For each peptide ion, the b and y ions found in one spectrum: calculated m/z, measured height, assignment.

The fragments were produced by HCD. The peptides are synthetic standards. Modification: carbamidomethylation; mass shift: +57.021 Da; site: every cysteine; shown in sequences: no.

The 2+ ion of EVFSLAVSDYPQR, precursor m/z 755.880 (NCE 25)
175.119   11% [y1+] | 229.118   22% [b2+] | 376.187   8% [b3+] | 400.230   29% [y3+] | 563.294   24% [y4+] | 576.303   9% [b5+] | 647.340   15% [b6+] | 678.321   23% [y5+] | 765.353   96% [y6+] | 864.421   67% [y7+] |
935.458   100% [y8+] | 1048.542   20% [y9+] | 1135.574   29% [y10+] | 1282.643   15% [y11+]

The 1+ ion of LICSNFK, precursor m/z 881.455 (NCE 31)
294.181   17% [y2+] | 408.224   27% [y3+] | 495.256   45% [y4+] | 588.281   25% [b5+] | 655.287   100% [y5+] | 735.349   41% [b6+]

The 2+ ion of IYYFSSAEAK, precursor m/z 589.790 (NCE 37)
147.113   28% [y1+] | 218.150   82% [y2+] | 277.155   100% [b2+] | 347.193   36% [y3+] | 370.185   1% [y7++] | 418.230   37% [y4+] | 440.218   3% [b3+] | 505.262   42% [y5+] | 592.294   86% [y6+] | 739.362   69% [y7+] |
902.425   69% [y8+] | 1032.467   1% [b9+] | 1065.489   16% [y9+]

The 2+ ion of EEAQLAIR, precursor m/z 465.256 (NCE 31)
175.119   34% [y1+] | 236.666   1% [y4++] | 259.092   16% [b2+] | 288.203   28% [y2+] | 300.695   1% [y5++] | 336.214   1% [y6++] | 359.240   83% [y3+] | 458.188   1% [b4+] | 472.324   100% [y4+] | 600.383   43% [y5+] |
671.420   80% [y6+] | 800.462   8% [y7+]